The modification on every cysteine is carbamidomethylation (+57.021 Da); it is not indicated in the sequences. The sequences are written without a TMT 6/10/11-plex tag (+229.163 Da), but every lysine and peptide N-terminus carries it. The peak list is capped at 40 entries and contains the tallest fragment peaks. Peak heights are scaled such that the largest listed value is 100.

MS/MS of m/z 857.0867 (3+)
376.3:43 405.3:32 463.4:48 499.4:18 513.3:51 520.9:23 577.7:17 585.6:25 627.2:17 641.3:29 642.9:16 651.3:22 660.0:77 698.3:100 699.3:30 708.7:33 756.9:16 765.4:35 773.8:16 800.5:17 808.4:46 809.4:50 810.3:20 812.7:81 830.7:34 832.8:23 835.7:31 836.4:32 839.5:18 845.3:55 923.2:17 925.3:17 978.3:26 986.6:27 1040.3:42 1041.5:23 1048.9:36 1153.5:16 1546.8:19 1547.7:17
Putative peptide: S[Phospho]LSQGSTNSNMLDVQGGAHK (confidence 40%); SLS[Phospho]QGSTNSNMLDVQGGAHK (confidence 35%); SLSQGS[Phospho]TNSNMLDVQGGAHK (confidence 15%); SLSQGST[Phospho]NSNMLDVQGGAHK (confidence 5%)
The site of the modification is ambiguous.
Protein's organism: Homo sapiens | Measured neutral mass: 2568.238 Da
Fragment ions (top candidate): 376.3 y1; 463.4 y7^2; 499.4 b3-H3PO4; 513.3 y2; 520.9 y8^2; 627.2 b4-H3PO4; 641.3 y4; 642.9 y10^2; 660.0 b11-H3PO4^2; 698.3 y5; 699.3 y5 iso1; 708.7 b11^2; 765.4 b12^2; 773.8 b13-H3PO4^2; 800.5 y13^2; 808.4 y6-H2O; 923.2 y16^2; 925.3 y7; 978.3 y17-H2O^2 or y17-NH3^2; 986.6 b8-H3PO4 or y17^2; 1040.3 y8; 1041.5 y8 iso1; 1048.9 b19-H3PO4^2; 1153.5 y9

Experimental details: Species of origin: Homo sapiens. Recorded for this sample: strain: HEK293T; material: cells; extract: phosphopeptide enrichment (Fe-NTA); fraction: 6. Digestion enzyme: trypsin. The instrument was Orbitrap Fusion Lumos, and the fragmentation method was CID. Low-resolution MS/MS; allow 0.5 m/z on fragment masses.